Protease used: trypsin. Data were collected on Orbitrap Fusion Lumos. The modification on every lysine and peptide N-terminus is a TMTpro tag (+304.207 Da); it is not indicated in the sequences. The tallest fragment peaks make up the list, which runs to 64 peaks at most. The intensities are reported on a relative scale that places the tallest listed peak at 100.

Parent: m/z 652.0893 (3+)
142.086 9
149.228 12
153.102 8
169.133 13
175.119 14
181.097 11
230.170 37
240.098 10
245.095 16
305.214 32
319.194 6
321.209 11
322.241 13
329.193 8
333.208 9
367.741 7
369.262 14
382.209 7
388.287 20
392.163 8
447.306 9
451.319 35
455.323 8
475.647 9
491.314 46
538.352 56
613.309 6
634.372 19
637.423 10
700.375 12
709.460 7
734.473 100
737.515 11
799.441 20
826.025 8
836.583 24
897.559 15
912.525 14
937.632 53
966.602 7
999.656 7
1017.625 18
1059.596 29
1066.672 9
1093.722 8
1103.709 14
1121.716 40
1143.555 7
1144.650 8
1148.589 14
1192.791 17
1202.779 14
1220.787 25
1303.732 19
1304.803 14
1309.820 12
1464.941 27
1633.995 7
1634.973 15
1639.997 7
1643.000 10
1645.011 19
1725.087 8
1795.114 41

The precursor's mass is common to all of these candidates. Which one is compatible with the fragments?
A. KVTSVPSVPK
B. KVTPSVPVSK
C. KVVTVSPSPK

B fits best. Matched b and y fragment ions: 9 for A, 12 for B and 4 for C.

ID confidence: 99%
Interpreted peaks: tag ion = 305.21, y(4)++ = 367.74, b(1)++ = 369.26, y(1) = 451.32, y(2) = 538.35, y(3) = 637.42, y(4) = 734.47, b(1) = 737.52, b(2) = 836.58, b(3) = 937.63, y(7) = 1017.63, a(5) = 1093.72, b(5)-H2O = 1103.71, b(5) = 1121.72, a(6) = 1192.79, b(6)-H2O = 1202.78, b(6) = 1220.79